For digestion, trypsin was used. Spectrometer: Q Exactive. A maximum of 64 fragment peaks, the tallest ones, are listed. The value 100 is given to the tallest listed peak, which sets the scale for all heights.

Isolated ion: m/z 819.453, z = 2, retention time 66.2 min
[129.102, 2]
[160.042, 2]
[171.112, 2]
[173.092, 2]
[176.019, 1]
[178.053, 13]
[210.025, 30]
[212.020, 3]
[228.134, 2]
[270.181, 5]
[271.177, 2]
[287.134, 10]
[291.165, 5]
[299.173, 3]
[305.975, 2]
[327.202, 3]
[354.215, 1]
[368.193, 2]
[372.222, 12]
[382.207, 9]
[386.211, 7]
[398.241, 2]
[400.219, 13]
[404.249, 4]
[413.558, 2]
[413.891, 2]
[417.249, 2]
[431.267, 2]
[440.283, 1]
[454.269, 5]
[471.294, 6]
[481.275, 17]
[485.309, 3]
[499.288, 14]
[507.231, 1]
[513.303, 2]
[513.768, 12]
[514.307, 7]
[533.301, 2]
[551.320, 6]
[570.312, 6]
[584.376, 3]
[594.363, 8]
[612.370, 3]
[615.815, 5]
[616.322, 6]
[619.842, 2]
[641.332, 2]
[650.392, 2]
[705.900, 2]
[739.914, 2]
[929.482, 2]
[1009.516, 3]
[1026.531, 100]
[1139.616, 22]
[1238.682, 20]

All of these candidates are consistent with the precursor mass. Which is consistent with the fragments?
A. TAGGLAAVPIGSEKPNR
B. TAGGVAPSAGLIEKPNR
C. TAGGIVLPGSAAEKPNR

Pick C, TAGGIVLPGSAAEKPNR. Compare the matched b and y ions: 7 for A, 6 for B and 14 for C.

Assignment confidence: confident, 99%
Explained peaks: internal-GI = 171.112, b_2 = 173.092, internal-GGI = 228.134, internal-GIV = 270.181, b_4 = 287.134, internal-AGGI = 299.173, internal-GGIV = 327.202, a_5 = 372.222, b_5-H2O = 382.207, y_3 = 386.211, b_5 = 400.219, a_6 = 471.294, b_6-H2O = 481.275, b_6 = 499.288, y_10++ = 513.768, y_4 = 514.307, y_11++ = 570.312, a_7 = 584.376, b_7-H2O = 594.363, b_7 = 612.370, y_12++ = 619.842, y_9 = 929.482, y_10-NH3 = 1009.516, y_10 = 1026.531, y_11 = 1139.616, y_12 = 1238.682